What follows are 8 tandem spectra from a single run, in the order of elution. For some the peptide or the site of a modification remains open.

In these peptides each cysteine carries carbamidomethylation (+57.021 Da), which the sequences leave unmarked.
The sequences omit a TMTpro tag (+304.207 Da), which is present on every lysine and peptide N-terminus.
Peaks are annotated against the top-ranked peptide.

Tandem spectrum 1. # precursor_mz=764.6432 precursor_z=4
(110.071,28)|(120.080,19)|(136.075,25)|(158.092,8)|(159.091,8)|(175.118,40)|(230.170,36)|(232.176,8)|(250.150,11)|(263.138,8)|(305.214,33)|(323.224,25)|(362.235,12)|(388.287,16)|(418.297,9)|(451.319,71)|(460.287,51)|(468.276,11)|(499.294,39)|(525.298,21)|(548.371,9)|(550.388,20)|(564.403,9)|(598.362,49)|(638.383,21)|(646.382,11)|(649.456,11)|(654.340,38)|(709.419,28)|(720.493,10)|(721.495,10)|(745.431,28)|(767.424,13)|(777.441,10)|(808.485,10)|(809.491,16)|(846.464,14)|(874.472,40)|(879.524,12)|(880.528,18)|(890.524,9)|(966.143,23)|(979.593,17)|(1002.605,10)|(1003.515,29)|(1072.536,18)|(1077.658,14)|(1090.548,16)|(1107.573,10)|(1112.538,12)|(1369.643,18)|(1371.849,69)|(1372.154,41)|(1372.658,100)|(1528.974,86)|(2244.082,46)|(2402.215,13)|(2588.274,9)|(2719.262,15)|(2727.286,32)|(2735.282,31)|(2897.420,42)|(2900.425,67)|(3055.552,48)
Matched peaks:
mz,ion
460.287,y4
3055.552,precursor
175.118,y1
654.340,b3
305.214,tag ion
136.075,imm. Y
2402.215,y18
767.424,b4
1112.538,b7
468.276,b1
2588.274,y20
158.092,y1-NH3
Best match: YADLTEDQLPSCESLKDTIAR + a sodium ion in place of a proton (+21.982 Da) (site open)
Confidence: low, 40%
Alternative assignments: something else (low, 60%)

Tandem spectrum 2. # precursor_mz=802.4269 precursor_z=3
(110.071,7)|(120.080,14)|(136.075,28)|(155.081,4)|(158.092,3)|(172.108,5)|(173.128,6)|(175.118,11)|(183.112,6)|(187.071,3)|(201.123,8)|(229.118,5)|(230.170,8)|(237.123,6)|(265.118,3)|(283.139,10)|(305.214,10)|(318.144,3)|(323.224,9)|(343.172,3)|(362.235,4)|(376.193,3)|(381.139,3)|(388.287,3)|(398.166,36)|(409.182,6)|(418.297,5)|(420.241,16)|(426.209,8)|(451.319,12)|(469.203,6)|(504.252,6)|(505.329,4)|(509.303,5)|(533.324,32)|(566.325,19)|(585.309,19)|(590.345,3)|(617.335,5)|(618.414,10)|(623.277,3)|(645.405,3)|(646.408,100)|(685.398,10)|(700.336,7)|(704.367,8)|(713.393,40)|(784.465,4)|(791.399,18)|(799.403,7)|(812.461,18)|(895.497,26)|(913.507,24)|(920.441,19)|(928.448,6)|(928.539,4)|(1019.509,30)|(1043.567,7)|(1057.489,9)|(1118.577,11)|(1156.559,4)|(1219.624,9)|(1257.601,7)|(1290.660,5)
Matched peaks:
mz,ion
646.408,b3
398.166,internal PGQD
533.324,b2
1019.509,y9
920.441,y8
791.399,y7
420.241,b1
1118.577,y10
175.118,y1
305.214,tag ion
283.139,internal PGQ
618.414,a3
1219.624,y11
201.123,internal TV
704.367,y6
1043.567,b7
504.252,y4
173.128,internal TV-CO
469.203,internal PGQDA
183.112,internal TV-H2O
229.118,internal VE
1290.660,y12
617.335,y5
505.329,a2
928.539,b6
155.081,internal PG
158.092,y1-NH3
376.193,y3
187.071,internal DA
Best match: DLLPGQDAATVVESSIQNSR with an M+1 precursor
Confidence: high, 99%

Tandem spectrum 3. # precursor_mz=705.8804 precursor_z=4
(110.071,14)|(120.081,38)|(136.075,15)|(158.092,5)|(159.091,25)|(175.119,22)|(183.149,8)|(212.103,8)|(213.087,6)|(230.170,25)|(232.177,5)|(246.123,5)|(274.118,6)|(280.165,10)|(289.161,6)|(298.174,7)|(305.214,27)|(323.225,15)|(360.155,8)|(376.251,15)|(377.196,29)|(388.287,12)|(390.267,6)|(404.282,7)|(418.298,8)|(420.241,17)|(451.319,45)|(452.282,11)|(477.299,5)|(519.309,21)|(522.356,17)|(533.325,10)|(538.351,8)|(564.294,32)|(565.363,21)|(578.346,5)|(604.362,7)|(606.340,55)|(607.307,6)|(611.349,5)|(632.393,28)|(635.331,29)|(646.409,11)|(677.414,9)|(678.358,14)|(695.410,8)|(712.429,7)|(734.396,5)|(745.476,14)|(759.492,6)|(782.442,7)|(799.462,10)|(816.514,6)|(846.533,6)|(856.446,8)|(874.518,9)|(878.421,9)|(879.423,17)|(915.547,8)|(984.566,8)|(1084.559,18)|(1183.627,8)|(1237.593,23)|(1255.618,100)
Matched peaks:
mz,ion
451.319,y1
120.081,imm. F
305.214,tag ion
1084.559,b7
522.356,y2
110.071,imm. H
856.446,b5
1183.627,b8
418.298,b1
604.362,b3
Best match: LGEHN[+0.9840]IDVLEGNEQFINAAK
Confidence: fairly high, 85%
Alternative assignments: something else (very low, 15%)

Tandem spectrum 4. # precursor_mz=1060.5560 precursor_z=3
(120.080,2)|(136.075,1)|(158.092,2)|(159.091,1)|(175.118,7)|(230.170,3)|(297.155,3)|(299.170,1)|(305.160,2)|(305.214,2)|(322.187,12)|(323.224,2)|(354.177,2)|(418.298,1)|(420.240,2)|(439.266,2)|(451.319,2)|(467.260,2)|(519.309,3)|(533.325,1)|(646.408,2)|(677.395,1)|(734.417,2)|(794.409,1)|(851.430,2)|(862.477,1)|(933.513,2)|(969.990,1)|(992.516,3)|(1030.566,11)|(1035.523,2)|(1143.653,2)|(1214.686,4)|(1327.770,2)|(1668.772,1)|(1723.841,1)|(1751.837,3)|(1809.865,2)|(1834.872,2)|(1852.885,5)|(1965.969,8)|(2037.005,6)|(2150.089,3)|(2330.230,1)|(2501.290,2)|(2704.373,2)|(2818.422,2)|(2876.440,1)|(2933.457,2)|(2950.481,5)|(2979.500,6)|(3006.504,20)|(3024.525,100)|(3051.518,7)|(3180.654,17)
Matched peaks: no assignments
Best match: none found

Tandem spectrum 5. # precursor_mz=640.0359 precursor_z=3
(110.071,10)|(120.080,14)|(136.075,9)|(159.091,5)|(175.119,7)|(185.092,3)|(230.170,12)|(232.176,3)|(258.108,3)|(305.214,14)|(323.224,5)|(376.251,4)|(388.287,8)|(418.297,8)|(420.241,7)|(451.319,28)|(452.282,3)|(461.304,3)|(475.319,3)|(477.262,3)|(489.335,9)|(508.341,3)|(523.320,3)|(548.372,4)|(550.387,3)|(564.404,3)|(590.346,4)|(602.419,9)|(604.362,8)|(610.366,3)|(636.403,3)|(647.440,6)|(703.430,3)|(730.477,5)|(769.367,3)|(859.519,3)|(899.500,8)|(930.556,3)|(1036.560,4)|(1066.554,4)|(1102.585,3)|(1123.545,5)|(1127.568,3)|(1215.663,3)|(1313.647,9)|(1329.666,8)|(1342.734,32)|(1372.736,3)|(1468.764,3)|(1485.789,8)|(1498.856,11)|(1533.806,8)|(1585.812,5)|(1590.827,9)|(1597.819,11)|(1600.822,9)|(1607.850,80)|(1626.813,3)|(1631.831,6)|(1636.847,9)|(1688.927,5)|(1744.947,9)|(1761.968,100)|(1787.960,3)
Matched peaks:
mz,ion
451.319,y1
305.214,tag ion
1498.856,y10
420.241,b1
590.346,b3
1215.663,y7
1102.585,y6
703.430,b4
1127.568,b7
477.262,b2
Best match: DGIILCELINK plus a sodium ion in place of a proton (+21.982 Da), site not determined
Confidence: low, 40%
Alternative assignments: something else (low, 60%)

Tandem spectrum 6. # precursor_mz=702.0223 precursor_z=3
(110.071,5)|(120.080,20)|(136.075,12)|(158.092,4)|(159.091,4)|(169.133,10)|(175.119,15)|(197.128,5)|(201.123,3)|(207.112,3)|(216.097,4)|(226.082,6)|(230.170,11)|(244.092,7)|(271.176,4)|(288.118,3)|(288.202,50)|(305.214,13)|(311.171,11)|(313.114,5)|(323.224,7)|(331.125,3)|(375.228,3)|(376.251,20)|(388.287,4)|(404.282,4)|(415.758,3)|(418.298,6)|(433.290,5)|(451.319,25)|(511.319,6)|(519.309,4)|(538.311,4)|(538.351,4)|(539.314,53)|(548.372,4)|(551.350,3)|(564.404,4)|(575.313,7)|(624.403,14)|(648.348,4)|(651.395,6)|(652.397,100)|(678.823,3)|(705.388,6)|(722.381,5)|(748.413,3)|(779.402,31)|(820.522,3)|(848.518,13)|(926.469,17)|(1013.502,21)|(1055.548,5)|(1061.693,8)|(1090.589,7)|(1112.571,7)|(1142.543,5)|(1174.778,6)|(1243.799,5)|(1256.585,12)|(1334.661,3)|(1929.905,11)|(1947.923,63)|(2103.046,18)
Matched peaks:
mz,ion
175.119,y1
305.214,tag ion
1090.589,y9
648.348,y5
158.092,y1-NH3
678.823,y11++
748.413,b5
Best match: GLGTDEDSLIEIICSR and a sodium ion in place of a proton (+21.982 Da), position not fixed by the fragments
Confidence: very low, 25%
Alternative assignments: QMQSSFTASERELER with an M+1 precursor (very low, 10%); something else (medium, 65%)
The evidence is split between these peptides.

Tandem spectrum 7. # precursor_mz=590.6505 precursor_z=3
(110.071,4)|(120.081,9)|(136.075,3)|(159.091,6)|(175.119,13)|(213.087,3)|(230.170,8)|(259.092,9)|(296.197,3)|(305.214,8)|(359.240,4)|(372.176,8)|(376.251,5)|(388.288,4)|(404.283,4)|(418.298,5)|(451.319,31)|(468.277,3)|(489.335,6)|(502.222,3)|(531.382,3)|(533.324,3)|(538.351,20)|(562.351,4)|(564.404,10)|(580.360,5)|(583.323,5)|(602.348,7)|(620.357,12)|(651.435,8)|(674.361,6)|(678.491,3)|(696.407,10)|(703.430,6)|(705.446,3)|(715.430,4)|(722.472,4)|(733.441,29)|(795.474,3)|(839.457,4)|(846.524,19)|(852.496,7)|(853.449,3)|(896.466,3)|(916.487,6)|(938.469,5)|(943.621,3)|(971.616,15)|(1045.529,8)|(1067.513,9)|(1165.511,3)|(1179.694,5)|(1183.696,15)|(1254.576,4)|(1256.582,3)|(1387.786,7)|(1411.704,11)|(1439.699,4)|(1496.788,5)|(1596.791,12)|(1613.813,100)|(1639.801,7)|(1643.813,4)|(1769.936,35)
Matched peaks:
mz,ion
1769.936,precursor
175.119,y1
1411.704,b9
1067.513,y8
305.214,tag ion
703.430,b4
489.335,b2
159.091,imm. W
674.361,y5
938.469,y7
376.251,b1
359.240,y3
1165.511,y9-NH3
Best match: ALVDELEWEIAR plus a sodium ion in place of a proton (+21.982 Da), site not determined
Confidence: low, 40%
Alternative assignments: something else (low, 60%)

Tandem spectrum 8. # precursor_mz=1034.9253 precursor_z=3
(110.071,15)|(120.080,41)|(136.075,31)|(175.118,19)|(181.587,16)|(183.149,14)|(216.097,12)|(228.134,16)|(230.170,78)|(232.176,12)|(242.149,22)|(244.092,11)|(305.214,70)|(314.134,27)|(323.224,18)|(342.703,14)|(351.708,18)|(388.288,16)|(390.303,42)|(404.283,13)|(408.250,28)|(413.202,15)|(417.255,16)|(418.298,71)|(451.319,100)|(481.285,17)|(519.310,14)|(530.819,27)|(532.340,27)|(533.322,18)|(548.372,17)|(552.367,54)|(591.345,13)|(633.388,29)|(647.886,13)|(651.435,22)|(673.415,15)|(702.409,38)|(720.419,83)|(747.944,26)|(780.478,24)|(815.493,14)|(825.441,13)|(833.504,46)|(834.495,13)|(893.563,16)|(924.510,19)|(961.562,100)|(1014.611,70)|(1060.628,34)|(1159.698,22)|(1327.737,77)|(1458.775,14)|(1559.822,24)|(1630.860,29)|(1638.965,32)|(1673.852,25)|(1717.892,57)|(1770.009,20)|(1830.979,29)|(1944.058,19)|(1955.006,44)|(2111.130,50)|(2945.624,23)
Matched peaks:
mz,ion
451.319,y1
961.562,b6
720.419,b4
1327.737,y9
418.298,b1
305.214,tag ion
1717.892,y13
552.367,y2
2111.130,b17
833.504,b5
390.303,a1
702.409,b4-H2O
1060.628,b7
1830.979,y14
633.388,b3
1630.860,y12
532.340,b2
780.478,y4
1559.822,y11
651.435,y3
1159.698,b8
242.149,internal IQ
1944.058,y15
228.134,internal QV
893.563,y5
1458.775,y10
815.493,b5-H2O
216.097,internal NT
Best match: LNTSIQVVLLSATMPTDVLEVTK with a sodium ion in place of a proton (+21.982 Da) (unlocalised)
Confidence: fairly high, 90%

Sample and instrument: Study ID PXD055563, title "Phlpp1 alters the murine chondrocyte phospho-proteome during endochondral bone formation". Sample source (organism): Mus musculus. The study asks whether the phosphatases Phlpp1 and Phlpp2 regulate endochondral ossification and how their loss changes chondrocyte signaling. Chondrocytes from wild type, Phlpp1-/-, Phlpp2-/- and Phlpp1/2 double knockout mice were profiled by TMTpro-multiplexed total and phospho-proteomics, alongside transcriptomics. The protein sample was treated with trypsin for digestion. Instrument used: Orbitrap Fusion Lumos.